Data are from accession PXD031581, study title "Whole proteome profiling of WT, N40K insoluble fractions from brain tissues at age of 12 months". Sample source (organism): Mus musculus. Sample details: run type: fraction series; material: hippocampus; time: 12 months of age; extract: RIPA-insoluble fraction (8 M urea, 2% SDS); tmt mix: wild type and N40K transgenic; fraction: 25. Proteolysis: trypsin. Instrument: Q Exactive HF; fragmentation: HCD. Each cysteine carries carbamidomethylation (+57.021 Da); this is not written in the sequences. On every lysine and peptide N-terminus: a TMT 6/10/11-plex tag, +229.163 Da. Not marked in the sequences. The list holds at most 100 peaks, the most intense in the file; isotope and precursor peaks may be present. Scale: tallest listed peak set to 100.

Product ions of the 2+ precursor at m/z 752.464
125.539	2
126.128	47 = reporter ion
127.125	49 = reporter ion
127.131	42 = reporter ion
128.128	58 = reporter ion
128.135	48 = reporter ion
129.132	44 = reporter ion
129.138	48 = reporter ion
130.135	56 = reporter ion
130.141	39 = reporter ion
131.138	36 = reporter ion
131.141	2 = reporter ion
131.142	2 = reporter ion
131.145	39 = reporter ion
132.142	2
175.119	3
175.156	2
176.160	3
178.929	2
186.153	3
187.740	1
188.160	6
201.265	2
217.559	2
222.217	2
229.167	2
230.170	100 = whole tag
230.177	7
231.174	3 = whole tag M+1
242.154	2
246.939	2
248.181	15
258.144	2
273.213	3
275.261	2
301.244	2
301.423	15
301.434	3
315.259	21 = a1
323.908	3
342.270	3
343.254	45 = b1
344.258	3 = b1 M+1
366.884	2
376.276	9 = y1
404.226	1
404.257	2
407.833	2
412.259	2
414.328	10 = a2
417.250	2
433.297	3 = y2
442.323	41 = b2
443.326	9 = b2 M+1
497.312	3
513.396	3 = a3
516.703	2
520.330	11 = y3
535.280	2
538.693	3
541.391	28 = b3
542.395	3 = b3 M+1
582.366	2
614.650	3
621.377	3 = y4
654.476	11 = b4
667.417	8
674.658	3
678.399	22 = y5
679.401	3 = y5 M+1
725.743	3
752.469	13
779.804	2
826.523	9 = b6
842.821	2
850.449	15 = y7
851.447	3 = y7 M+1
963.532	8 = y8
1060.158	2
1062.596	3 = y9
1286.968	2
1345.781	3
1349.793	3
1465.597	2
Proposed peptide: IVVLGDGTSGK - firm, 99%
Mods: only the fixed ones; Formula: C61[13C]8H120N14[15N]2O20; Backbone bonds with an ion: 9 of 10; Protein: Ras-related protein Rab-28 (Rab28, Q99KL7)